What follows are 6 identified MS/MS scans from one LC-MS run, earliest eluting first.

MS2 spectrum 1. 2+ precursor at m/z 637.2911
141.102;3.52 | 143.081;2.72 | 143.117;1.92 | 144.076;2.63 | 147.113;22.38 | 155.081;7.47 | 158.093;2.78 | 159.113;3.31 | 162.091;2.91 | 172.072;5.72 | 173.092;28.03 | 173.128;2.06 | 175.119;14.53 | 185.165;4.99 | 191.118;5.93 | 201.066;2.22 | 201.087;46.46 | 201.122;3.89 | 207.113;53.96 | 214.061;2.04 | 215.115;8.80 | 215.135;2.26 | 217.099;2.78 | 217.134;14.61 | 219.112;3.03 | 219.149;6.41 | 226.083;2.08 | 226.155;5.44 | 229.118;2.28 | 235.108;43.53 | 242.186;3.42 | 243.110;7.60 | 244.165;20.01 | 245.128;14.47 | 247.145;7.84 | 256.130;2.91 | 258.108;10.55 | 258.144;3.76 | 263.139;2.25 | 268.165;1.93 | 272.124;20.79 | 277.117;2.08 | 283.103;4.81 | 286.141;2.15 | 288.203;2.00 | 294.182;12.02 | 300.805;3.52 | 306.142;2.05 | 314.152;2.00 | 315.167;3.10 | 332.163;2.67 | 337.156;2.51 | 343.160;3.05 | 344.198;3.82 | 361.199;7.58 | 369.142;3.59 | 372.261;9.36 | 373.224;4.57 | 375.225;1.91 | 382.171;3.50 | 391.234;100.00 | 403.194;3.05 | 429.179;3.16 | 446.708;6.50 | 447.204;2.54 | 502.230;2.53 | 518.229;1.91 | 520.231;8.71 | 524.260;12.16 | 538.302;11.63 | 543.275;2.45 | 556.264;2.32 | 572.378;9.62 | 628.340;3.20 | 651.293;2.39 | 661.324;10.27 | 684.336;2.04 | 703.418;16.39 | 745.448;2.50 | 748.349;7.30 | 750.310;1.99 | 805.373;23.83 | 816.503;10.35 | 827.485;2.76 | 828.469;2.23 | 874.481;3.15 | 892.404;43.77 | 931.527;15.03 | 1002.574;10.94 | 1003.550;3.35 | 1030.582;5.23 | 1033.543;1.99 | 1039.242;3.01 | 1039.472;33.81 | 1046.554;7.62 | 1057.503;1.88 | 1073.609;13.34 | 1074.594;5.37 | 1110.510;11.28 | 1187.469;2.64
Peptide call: YAFSGSHYWR
Reliability: 99%
Also possible: nothing close
Modified residues: none
Molecular formula: C61H76N16O15
Precursor neutral mass: 1272.568 Da
Termini: one end was not made by the enzyme
Peak annotations:
158.093 → y1-NH3
175.119 → y1
207.113 → a2
217.099 → b2-H2O
235.108 → b2
306.142 → internal-AFS
361.199 → y2
382.171 → b3
403.194 → y6++
446.708 → y7++
524.260 → y3
661.324 → y4
748.349 → y5
750.310 → b7
805.373 → y6
892.404 → y7
1039.472 → y8
1110.510 → y9

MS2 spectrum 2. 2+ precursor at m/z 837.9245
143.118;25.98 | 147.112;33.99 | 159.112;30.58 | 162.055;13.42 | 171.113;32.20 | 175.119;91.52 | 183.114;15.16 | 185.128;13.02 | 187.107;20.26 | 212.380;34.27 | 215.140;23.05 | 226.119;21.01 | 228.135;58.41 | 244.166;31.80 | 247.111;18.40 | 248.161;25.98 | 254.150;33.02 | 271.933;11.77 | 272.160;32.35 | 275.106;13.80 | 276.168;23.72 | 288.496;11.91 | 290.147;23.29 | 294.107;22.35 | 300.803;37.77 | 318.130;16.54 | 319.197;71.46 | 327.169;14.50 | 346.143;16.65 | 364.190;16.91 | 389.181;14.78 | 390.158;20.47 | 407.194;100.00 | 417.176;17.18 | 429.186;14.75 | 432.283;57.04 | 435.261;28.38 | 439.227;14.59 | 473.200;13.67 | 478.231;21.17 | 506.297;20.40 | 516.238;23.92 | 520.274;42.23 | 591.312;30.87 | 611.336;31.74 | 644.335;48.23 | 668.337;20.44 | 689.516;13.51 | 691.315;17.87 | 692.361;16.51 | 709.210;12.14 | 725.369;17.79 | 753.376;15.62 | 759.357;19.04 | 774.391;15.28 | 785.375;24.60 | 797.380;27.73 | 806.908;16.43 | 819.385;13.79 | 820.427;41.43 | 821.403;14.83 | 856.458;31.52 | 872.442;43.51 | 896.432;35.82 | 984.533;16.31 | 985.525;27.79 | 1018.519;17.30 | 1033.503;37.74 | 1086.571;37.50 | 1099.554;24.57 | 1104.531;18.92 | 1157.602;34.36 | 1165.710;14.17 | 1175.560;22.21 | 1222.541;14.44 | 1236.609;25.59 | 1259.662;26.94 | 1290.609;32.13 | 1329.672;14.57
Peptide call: STIHHDQPMKPLDR
Reliability: 85%
Also possible: something unlisted [15%]
Modified residues: none
Molecular formula: C71H115N23O22S
Precursor neutral mass: 1673.834 Da
Termini: one end was not made by the enzyme
Peak annotations:
175.119 → y1
290.147 → y2
439.227 → b4
691.315 → b6
819.385 → b7
856.458 → y7
984.533 → y8
1099.554 → y9
1175.560 → b10
1236.609 → y10

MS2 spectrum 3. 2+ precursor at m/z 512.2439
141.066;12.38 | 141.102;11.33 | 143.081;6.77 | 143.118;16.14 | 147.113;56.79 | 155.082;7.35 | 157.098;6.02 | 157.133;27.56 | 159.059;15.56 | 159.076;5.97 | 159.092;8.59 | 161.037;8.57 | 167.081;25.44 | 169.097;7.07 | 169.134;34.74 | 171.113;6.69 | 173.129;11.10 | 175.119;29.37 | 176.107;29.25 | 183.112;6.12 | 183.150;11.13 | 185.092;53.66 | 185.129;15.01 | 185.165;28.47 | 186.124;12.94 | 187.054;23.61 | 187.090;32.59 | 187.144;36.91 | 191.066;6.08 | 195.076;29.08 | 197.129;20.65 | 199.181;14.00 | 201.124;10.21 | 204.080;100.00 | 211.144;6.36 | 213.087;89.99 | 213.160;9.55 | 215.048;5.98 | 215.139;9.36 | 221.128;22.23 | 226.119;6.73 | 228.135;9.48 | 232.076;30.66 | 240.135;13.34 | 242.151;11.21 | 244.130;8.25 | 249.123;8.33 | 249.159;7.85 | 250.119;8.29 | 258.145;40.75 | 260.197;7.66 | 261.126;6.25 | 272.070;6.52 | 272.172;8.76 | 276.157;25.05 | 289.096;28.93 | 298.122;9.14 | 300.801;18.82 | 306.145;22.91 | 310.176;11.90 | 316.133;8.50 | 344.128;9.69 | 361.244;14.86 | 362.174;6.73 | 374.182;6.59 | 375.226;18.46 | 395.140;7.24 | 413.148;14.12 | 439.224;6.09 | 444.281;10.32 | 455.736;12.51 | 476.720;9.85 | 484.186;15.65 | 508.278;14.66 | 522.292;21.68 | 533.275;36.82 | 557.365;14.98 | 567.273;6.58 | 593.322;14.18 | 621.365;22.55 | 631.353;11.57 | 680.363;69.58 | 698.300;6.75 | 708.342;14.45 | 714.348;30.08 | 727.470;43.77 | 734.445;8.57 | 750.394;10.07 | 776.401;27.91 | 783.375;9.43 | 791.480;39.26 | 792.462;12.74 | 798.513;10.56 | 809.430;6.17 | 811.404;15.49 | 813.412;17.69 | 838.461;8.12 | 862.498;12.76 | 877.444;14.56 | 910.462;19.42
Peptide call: (+26.02)-EGMSAFVEK
Reliability: 85%
Also possible: something unlisted [15%]
Modified residues: an acetaldehyde adduct on the N-terminus
Precursor neutral mass: 1022.473 Da
Peak annotations:
147.113 → y1
185.092 → a2
195.076 → b2-H2O
213.087 → b2
258.145 → y2-H2O
276.157 → y2
306.145 → internal-SAF
316.133 → a3
344.128 → b3
375.226 → y3
413.148 → b4-H2O
484.186 → b5-H2O
522.292 → y4
680.363 → y6
811.404 → y7

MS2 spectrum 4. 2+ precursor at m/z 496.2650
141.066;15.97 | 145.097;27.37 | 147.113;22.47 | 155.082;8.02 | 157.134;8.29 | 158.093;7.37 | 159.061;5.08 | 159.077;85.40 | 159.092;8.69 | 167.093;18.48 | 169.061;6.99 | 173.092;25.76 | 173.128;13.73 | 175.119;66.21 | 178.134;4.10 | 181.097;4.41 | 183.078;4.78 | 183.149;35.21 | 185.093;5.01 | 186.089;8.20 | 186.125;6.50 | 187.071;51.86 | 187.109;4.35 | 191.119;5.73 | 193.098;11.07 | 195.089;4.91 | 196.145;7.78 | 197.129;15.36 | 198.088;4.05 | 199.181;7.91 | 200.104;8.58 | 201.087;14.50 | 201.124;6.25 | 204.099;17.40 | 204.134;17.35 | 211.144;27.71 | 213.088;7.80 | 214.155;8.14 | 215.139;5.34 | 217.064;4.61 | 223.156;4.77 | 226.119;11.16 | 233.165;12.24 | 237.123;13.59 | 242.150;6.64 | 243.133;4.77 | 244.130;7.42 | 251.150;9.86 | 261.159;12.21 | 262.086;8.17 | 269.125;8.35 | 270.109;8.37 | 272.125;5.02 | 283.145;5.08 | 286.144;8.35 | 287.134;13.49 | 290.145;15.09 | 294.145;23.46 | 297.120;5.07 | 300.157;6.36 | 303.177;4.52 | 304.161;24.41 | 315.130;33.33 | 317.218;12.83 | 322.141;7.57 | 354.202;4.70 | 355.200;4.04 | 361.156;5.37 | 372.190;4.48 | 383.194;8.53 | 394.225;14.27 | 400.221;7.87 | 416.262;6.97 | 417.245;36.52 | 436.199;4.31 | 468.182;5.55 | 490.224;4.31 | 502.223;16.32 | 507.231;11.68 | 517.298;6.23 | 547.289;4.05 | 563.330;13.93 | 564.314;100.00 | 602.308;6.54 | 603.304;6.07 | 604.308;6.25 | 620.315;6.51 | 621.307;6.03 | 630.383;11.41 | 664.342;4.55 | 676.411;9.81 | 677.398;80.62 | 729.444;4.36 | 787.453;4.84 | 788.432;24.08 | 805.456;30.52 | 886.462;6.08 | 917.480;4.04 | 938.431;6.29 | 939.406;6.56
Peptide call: DAQLFIQ(+0.98)R
Reliability: 99%
Also possible: nothing close
Modified residues: deamidation on Q7
Molecular formula: C44H70N12O14
Precursor neutral mass: 990.515 Da
Peak annotations:
158.093 → y1-NH3
159.077 → a2
169.061 → b2-H2O
175.119 → y1
187.071 → b2
200.104 → internal-AQ
214.155 → internal-QL-CO
215.139 → internal-IQ(+0.98)-CO
233.165 → internal-LF-CO
242.150 → internal-QL
243.133 → internal-IQ(+0.98)
261.159 → internal-LF
287.134 → a3
297.120 → b3-H2O
304.161 → y2
315.130 → b3
400.221 → y3-NH3
417.245 → y3
547.289 → y4-NH3
564.314 → y4
677.398 → y5
788.432 → y6-NH3
805.456 → y6

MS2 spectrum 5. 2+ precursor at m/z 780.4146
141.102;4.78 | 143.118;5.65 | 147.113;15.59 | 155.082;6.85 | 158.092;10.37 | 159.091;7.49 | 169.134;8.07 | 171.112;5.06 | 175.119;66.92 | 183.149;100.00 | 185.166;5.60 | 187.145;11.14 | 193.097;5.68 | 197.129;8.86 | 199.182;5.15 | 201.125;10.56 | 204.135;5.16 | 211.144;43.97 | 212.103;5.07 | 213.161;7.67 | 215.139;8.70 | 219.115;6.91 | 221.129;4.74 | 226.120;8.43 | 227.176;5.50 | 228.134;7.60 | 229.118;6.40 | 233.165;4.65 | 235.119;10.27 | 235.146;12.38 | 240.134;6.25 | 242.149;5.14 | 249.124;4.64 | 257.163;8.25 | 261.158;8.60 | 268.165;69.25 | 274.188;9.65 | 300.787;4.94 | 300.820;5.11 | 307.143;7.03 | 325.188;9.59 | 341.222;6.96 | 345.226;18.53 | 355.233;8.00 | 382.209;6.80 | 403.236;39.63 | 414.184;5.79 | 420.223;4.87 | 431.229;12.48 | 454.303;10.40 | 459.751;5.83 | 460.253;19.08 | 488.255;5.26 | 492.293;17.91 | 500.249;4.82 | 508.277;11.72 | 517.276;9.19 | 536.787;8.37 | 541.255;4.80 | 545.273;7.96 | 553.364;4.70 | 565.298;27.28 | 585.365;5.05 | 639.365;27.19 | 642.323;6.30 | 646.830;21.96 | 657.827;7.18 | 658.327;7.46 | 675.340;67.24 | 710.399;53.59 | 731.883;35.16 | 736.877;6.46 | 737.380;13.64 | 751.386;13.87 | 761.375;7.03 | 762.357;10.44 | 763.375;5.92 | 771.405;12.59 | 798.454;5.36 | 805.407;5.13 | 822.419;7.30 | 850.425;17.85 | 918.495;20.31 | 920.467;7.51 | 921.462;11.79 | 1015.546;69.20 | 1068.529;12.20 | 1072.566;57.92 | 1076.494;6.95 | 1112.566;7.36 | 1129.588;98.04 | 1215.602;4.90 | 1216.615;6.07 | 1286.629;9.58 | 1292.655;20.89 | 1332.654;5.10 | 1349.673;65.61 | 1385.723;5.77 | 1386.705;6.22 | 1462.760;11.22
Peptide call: PLGYGGPHAAFFAVR
Reliability: 90%
Also possible: nothing close
Modified residues: none
Molecular formula: C75H106N20O17
Precursor neutral mass: 1558.815 Da
Termini: one end was not made by the enzyme
Peak annotations:
143.118 → internal-LG-CO
155.082 → internal-GP
158.092 → y1-NH3
171.112 → internal-LG
175.119 → y1
183.149 → a2
211.144 → b2
212.103 → internal-GGP
219.115 → internal-AF
235.119 → internal-PH
257.163 → y2-NH3
268.165 → b3
274.188 → y2
345.226 → y3
403.236 → a4
431.229 → b4
459.751 → y8++
460.253 → a5
488.255 → b5
492.293 → y4
508.277 → y9++
517.276 → a6
536.787 → y10++
545.273 → b6
565.298 → y11++
639.365 → y5
642.323 → b7
646.830 → y12++
675.340 → y13++
710.399 → y6
731.883 → y14++
761.375 → b8-H2O
771.405 → precursor-H2O++
850.425 → b9
918.495 → y8
921.462 → b10
1015.546 → y9
1068.529 → b11
1072.566 → y10
1112.566 → y11-NH3
1129.588 → y11
1215.602 → b12
1216.615 → b12 13C
1286.629 → b13
1292.655 → y12
1332.654 → y13-NH3
1349.673 → y13
1462.760 → y14

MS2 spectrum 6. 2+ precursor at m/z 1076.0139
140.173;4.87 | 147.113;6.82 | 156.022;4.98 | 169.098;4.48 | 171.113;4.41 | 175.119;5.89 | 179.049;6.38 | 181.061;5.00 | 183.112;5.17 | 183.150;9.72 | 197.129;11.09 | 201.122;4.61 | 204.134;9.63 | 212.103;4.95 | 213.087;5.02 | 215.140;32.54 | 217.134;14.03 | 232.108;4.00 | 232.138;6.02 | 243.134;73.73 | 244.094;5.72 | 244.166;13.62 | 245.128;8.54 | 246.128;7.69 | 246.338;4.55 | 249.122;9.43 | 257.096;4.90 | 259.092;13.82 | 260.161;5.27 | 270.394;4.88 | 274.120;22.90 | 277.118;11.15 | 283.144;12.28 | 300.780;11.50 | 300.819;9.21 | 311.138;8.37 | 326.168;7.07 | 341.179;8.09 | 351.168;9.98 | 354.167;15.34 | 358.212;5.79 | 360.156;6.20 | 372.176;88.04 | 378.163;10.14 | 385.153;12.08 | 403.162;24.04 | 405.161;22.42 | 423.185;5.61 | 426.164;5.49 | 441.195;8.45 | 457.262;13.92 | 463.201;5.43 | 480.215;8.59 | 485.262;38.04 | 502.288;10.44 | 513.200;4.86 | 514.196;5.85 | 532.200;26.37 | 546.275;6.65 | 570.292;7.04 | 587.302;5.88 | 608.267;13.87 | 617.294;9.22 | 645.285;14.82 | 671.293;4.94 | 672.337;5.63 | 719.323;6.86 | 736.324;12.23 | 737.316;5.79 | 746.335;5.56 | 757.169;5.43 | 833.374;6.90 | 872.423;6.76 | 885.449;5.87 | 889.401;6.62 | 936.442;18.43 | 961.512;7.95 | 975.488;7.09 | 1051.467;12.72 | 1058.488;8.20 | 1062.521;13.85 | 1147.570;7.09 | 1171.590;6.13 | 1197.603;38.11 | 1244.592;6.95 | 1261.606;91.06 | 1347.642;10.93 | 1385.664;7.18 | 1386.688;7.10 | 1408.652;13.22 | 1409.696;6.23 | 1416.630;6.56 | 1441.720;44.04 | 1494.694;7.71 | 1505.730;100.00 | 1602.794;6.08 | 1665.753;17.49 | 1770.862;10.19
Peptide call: LEELC(+57.02)PFPLDSLQQEM(+15.99)GK selected as M+1
Reliability: 99%
Also possible: nothing close
Modified residues: carbamidomethylation on C5 and oxidation on M16
Molecular formula: C93H148N22O32S2
Precursor neutral mass: 2150.013 Da (M+1 peak)
Peak annotations:
147.113 → y1
183.112 → internal-SL-H2O
201.122 → internal-SL
204.134 → y2
215.140 → a2
217.134 → internal-PF-CO
243.134 → b2
245.128 → internal-PF
246.128 → internal-LC(+57.02)-CO
259.092 → internal-EE
274.120 → internal-LC(+57.02)
326.168 → internal-PLD
351.168 → y3
354.167 → b3-H2O
358.212 → internal-FPL
372.176 → b3
385.153 → internal-ELC(+57.02)-H2O
403.162 → internal-ELC(+57.02)
405.161 → internal-C(+57.02)PF
457.262 → a4
480.215 → y4
485.262 → b4
570.292 → internal-PFPLD
608.267 → y5
617.294 → a5
645.285 → b5
736.324 → y6
833.374 → y14++
889.401 → b7
936.442 → y8
1051.467 → y9
1197.603 → y11-CH4SO
1244.592 → y11-NH3
1261.606 → y11
1408.652 → y12
1441.720 → y13-CH4SO
1505.730 → y13
1665.753 → y14

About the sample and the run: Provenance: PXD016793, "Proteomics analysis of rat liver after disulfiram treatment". The sample was sourced from Rattus norvegicus. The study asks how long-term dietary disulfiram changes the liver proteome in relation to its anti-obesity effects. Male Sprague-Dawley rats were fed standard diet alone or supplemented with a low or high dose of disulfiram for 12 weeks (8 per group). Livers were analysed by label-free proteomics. Sample details: strain: Sprague-Dawley; material: liver; treatment: disulfiram; dose: 100 mg/kg body weight; medium: standard diet; time: 12 weeks. Digested with trypsin. Spectra were acquired by HCD fragmentation; the instrument was Q Exactive.